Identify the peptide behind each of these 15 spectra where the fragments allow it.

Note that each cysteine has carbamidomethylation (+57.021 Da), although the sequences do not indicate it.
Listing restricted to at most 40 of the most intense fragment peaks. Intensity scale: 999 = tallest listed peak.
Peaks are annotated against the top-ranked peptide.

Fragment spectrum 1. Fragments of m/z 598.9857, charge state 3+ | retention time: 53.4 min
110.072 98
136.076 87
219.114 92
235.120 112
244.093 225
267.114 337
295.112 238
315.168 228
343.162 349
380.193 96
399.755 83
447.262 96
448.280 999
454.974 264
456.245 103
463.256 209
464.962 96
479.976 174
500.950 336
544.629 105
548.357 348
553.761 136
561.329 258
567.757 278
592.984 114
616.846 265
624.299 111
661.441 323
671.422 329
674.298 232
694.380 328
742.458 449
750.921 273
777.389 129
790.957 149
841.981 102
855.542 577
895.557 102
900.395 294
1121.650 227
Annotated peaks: 548.357 y4; 661.441 y5; 399.755 y6++; 895.557 y7; 448.280 y7++; 1121.650 y9; 561.329 y9++; 694.380 y11++; 463.256 y11+++; 750.921 y12++; 500.950 y12+++; 544.629 y13+++; 295.112 b2; 674.298 b5; 900.395 b7; 567.757 b9++; 624.299 b10++; 616.846 y10-H2O++; 267.114 a2; 592.984 parent-H2O+++; 235.120 internal PH; 380.193 internal IHE; 110.072 immonium H; 136.076 immonium Y
Possible peptides:
  YMIHEPEPHILLFR, 0.99
Modified residues: none | Calculated mass: 1793.9287 Da

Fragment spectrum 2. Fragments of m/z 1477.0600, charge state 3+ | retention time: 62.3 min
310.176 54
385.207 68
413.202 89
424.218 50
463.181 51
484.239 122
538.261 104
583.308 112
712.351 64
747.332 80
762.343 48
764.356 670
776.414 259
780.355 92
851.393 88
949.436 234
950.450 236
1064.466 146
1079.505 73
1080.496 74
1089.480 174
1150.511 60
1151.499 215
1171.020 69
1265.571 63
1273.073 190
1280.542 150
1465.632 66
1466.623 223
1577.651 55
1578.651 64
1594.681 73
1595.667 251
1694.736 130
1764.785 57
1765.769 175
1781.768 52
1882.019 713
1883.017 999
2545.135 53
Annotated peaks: 310.176 y2; 424.218 y3; 538.261 y4; 764.356 y6; 949.436 y8; 1150.511 y10; 1465.632 y12; 1594.681 y13; 1764.785 y15; 747.332 y6-NH3; 1577.651 y13-NH3; 413.202 internal PSDI; 463.181 internal YPSD; 484.239 internal PSDIA; 583.308 internal PSDIAV; 1578.651 y13-NH3 isotope
Possible peptides:
  RDELTKNQVSLTCLVKGFYPSDIAVEWESNGQPENNYK, 0.60

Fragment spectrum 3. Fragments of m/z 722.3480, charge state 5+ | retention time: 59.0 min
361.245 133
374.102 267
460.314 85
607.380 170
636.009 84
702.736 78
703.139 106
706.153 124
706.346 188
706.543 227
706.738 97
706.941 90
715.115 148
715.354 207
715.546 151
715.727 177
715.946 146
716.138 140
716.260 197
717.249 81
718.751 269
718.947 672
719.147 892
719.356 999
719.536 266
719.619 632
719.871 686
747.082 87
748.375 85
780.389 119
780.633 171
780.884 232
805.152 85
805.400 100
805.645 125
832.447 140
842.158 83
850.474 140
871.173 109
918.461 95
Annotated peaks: 361.245 y3; 460.314 y4; 607.380 y5; 850.474 y7; 832.447 y14++; 636.009 y16+++; 374.102 b3-NH3; 716.260 b6-H2O; 717.249 b6-NH3; 718.751 parent-H2O^5; 718.947 parent-NH3^5; 719.147 parent-NH3^5 isotope
Possible peptides:
  QDM[+15.9949]VEDYRNKYEDEINKRTNAENEFVTIK, 0.60

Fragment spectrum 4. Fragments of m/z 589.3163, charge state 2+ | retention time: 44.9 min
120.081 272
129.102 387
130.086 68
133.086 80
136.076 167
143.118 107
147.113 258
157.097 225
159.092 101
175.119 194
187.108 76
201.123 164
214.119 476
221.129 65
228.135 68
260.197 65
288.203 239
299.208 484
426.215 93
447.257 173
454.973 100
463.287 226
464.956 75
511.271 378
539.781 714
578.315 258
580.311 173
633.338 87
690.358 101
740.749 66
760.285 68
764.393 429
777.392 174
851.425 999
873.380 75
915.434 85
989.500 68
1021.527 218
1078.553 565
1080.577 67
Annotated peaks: 147.113 y1; 463.287 y4; 578.315 y5; 764.393 y6; 851.425 y7; 426.215 y7++; 1021.527 y9; 511.271 y9++; 1078.553 y10; 539.781 y10++; 157.097 b2; 214.119 b3; 130.086 y1-NH3; 129.102 a2; 580.311 parent-H2O++; 201.123 internal LS; 228.135 internal GGL; 159.092 immonium W
Possible peptides:
  VGGLSWDTSKK, 0.99
Modified residues: none | Calculated mass: 1176.6139 Da | Protein's organism: Homo sapiens

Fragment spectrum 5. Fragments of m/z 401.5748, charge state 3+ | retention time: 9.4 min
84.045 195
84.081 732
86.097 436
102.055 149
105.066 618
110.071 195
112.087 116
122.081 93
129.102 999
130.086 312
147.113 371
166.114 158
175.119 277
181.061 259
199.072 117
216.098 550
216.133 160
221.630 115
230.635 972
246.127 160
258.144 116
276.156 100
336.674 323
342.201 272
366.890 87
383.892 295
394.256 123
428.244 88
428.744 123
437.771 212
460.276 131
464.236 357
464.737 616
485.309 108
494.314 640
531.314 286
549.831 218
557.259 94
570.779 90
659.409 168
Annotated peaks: 147.113 y1; 276.156 y2; 460.276 y4; 531.314 y5; 659.409 y6; 394.256 y7++; 437.771 y8++; 494.314 y9++; 216.098 b2; 129.102 y1-H2O; 130.086 y1-NH3; 258.144 y2-H2O; 485.309 y9-H2O++; 549.831 y10-NH3++; 199.072 b2-NH3; 84.045 immonium E-H2O; 84.081 immonium K-NH3; 86.097 immonium L/I; 102.055 immonium E
Possible peptides:
  SQLSKKAALEK, 0.99
Modified residues: none | Calculated mass: 1201.7030 Da | Protein's organism: Homo sapiens

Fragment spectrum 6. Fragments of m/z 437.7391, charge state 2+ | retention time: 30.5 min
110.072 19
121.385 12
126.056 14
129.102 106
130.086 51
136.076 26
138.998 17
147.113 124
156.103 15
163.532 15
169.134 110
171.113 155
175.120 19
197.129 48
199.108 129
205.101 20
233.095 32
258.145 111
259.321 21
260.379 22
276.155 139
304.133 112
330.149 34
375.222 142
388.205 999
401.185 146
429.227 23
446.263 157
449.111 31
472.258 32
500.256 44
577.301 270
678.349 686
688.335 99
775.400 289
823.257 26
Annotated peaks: 147.113 y1; 276.155 y2; 375.222 y3; 446.263 y4; 577.301 y5; 678.349 y6; 775.400 y7; 388.205 y7++; 197.129 b2; 500.256 b5; 129.102 y1-H2O; 130.086 y1-NH3; 258.145 y2-H2O; 169.134 a2; 472.258 a5; 429.227 parent-NH3++; 171.113 internal AV; 199.108 internal PT; 205.101 internal TM-CO; 233.095 internal TM; 304.133 internal TMA; 330.149 internal PTM; 401.185 internal PTMA
Possible peptides:
  VPTMAVEK, 0.99
Modified residues: none | Calculated mass: 873.4630 Da | Protein's organism: Homo sapiens

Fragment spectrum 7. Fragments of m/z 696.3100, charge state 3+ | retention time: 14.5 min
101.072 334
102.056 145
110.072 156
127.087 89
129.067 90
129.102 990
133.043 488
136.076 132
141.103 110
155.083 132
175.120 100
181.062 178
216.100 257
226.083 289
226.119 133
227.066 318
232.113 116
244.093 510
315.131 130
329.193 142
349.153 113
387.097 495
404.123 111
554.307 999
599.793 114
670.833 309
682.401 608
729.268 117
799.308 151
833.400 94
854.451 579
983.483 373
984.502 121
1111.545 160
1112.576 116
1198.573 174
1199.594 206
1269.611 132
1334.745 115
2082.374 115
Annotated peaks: 175.120 y1; 329.193 y3; 554.307 y5; 682.401 y6; 854.451 y8; 983.483 y9; 1111.545 y10; 1198.573 y11; 599.793 y11++; 1269.611 y12; 670.833 y13++; 244.093 b2; 404.123 b3; 833.400 y16-H2O++; 226.083 b2-H2O; 227.066 b2-NH3; 387.097 b3-NH3; 101.072 a1; 216.100 a2; 127.087 internal GP-CO; 155.083 internal GP; 226.119 internal PQ; 315.131 internal QEG; 102.056 immonium E; 133.043 immonium C(cam)
Possible peptides:
  QDCVN[+0.9840]EAASQEGDKPQGPR, 0.50
  QDCVNEAASQEGDKPQGPR with an M+1 precursor, 0.45
Either deamidation, or the instrument picked a heavier isotope.
Protein's organism: Homo sapiens

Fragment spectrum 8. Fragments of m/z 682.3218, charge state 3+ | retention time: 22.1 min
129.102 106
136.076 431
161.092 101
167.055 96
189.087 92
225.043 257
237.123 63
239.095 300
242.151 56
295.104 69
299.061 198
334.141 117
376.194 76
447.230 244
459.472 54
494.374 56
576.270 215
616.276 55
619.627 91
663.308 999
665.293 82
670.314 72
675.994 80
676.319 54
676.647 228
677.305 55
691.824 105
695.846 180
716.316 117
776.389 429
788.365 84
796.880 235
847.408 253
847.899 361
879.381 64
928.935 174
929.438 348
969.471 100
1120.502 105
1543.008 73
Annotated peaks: 376.194 y4; 447.230 y5; 576.270 y6; 663.308 y7; 776.389 y8; 695.846 y13++; 796.880 y15++; 847.408 y16++; 928.935 y17++; 619.627 y17+++; 189.087 b2; 691.824 b12++; 788.365 y15-NH3++; 334.141 b3-H2O; 161.092 a2; 676.319 parent-H2O+++; 676.647 parent-NH3+++; 136.076 immonium Y; 929.438 y17++ isotope
Possible peptides:
  STYTSDKDENKLSEASGGR, 0.99
Modified residues: none | Calculated mass: 2043.9345 Da | Protein's organism: Homo sapiens

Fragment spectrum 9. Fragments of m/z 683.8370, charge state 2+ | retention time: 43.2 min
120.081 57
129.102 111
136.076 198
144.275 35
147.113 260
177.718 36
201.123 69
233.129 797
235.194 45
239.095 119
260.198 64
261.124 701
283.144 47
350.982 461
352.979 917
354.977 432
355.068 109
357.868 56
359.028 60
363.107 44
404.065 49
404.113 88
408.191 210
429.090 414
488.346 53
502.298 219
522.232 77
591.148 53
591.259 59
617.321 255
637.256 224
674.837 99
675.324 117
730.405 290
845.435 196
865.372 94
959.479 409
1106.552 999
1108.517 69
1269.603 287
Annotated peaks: 147.113 y1; 260.198 y2; 502.298 y4; 617.321 y5; 730.405 y6; 845.435 y7; 959.479 y8; 1106.552 y9; 1269.603 y10; 261.124 b2; 408.191 b3; 522.232 b4; 637.256 b5; 865.372 b7; 129.102 y1-H2O; 233.129 a2; 674.837 parent-H2O++; 675.324 parent-NH3++; 120.081 immonium F; 136.076 immonium Y
Possible peptides:
  PYFNDLDNQIK, 0.99
Modified residues: none | Calculated mass: 1365.6565 Da | Protein's organism: Homo sapiens

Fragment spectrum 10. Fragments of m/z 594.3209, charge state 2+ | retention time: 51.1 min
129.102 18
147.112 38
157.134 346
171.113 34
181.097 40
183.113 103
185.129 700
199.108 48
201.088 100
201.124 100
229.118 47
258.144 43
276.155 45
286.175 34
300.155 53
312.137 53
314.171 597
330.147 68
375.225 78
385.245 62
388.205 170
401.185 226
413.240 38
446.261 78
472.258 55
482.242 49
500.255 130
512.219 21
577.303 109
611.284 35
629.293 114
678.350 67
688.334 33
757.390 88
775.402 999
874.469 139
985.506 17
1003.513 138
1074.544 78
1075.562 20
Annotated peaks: 147.112 y1; 276.155 y2; 375.225 y3; 446.261 y4; 577.303 y5; 678.350 y6; 775.402 y7; 388.205 y7++; 874.469 y8; 1003.513 y9; 1074.544 y10; 185.129 b2; 314.171 b3; 413.240 b4; 129.102 y1-H2O; 258.144 y2-H2O; 757.390 y7-H2O; 985.506 y9-H2O; 157.134 a2; 286.175 a3; 385.245 a4; 171.113 internal AV; 181.097 internal PT-H2O; 199.108 internal PT; 201.088 internal AE; 201.124 internal EV-CO; 229.118 internal EV; 300.155 internal AEV; 312.137 internal PTM-H2O; 330.147 internal PTM; 401.185 internal PTMA; 500.255 internal PTMAV; 629.293 internal PTMAVE
Possible peptides:
  LAEVPTMAVEK, 0.99
Modified residues: none | Calculated mass: 1186.6268 Da | Protein's organism: Homo sapiens

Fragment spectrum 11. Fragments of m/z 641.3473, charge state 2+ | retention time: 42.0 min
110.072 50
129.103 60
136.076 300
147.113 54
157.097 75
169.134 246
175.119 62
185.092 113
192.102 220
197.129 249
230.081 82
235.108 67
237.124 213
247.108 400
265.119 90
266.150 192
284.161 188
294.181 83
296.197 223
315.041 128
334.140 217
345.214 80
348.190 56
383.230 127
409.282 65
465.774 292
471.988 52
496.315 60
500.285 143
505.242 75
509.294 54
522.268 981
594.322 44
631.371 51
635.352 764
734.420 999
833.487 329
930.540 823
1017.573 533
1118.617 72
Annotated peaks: 175.119 y1; 522.268 y4; 635.352 y5; 734.420 y6; 833.487 y7; 930.540 y8; 465.774 y8++; 1017.573 y9; 509.294 y9++; 1118.617 y10; 265.119 b2; 505.242 y4-NH3; 500.285 y9-H2O++; 247.108 b2-H2O; 334.140 b3-H2O; 237.124 a2; 157.097 internal SP-CO; 169.134 internal PV-CO; 185.092 internal SP; 197.129 internal PV; 266.150 internal SPV-H2O; 284.161 internal SPV; 296.197 internal PVV; 383.230 internal SPVV; 409.282 internal PVVL; 136.076 immonium Y
Possible peptides:
  YTSPVVLPYSR, 0.99
Modified residues: none | Calculated mass: 1280.6765 Da | Protein's organism: Homo sapiens

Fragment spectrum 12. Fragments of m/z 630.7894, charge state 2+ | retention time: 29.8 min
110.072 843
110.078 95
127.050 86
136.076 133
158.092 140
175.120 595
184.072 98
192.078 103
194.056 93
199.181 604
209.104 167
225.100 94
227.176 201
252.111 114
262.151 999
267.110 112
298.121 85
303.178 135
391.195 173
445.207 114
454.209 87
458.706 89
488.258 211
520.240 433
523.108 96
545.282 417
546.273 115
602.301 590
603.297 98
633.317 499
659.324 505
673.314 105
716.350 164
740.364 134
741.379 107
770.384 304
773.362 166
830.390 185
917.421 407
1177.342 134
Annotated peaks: 175.120 y1; 303.178 y2; 488.258 y4; 545.282 y5; 602.301 y6; 659.324 y7; 716.350 y8; 773.362 y9; 830.390 y10; 917.421 y11; 158.092 y1-NH3
Possible peptides:
  [+42.0106]-GFPSGGGGGGGQQR, 0.99
Modified residues: acetylation on the N-terminus | Calculated mass: 1259.5643 Da | Protein's organism: Homo sapiens

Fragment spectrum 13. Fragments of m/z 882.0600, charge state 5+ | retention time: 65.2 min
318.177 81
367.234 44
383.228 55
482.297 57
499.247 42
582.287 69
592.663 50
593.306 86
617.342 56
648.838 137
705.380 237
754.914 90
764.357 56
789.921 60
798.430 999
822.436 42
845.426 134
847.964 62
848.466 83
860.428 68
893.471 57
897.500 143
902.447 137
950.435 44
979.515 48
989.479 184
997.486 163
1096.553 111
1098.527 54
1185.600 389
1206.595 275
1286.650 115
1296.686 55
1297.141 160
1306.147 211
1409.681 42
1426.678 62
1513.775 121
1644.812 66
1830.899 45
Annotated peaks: 318.177 y3; 617.342 y5; 860.428 y7; 997.486 y8; 499.247 y8++; 1096.553 y9; 648.838 y11++; 705.380 y12++; 754.914 y13++; 798.430 y14++; 847.964 y15++; 897.500 y16++; 789.921 y14-NH3++; 848.466 y15++ isotope
Possible peptides:
  [+42.0106]-DGVEVHNAKTKPREEQFNSTFRVVSVLTVVHQDWLNGK, 0.90
Modified residues: acetylation on the N-terminus | Calculated mass: 4405.2567 Da | Protein's organism: Homo sapiens

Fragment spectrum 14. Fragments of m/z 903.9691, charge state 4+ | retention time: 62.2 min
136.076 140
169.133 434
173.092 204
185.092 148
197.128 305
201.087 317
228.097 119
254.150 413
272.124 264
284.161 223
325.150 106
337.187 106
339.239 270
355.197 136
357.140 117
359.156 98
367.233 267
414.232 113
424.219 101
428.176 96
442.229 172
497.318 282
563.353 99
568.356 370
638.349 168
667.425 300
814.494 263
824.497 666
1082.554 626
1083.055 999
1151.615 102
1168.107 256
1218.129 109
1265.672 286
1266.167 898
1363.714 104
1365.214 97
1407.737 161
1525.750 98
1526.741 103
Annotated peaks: 497.318 y4; 568.356 y5; 667.425 y6; 814.494 y7; 1151.615 y10; 1525.750 y14; 1082.554 y20++; 1265.672 y24++; 201.087 b2; 272.124 b3; 359.156 b4; 428.176 b5-H2O; 173.092 a2; 254.150 internal PVG; 284.161 internal SPV; 355.197 internal PVSA; 367.233 internal PVGI; 414.232 internal TSPK; 442.229 internal PVSAS; 563.353 internal PVPVGI; 136.076 immonium Y; 1083.055 y20++ isotope; 1526.741 y14 isotope
Possible peptides:
  AEASSPVSASPVPVGIPTSPKQESASSSYFVAPRPK, 0.90
Modified residues: none | Calculated mass: 3611.8471 Da | Protein's organism: Homo sapiens

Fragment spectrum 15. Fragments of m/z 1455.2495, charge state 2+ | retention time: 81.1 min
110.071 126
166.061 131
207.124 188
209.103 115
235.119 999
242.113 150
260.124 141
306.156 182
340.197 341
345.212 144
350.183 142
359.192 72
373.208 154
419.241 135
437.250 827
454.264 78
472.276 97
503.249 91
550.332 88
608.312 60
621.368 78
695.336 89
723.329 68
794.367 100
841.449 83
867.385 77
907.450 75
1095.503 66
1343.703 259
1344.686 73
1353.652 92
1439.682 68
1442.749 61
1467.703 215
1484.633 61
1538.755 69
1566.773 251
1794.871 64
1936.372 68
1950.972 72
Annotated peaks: 340.197 y3; 437.250 y4; 550.332 y5; 621.368 y6; 841.449 y8; 1343.703 y12; 1442.749 y13; 1950.972 y18; 260.124 b3; 373.208 b4; 472.276 b5; 1353.652 b14; 1467.703 b15; 1566.773 b16; 419.241 y4-H2O; 242.113 b3-H2O; 454.264 b5-H2O; 345.212 a4; 207.124 internal PH-CO; 209.103 internal HA; 235.119 internal PH; 306.156 internal PHA; 503.249 internal PIYE; 723.329 internal PIYEGY; 110.071 immonium H
Possible peptides:
  TTGIVLDSGDGVTHNVPIYEGYALPHAI, 0.90
Modified residues: none | Calculated mass: 2908.4607 Da

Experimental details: Sample origin: Homo sapiens. MS/MS fragmentation: HCD.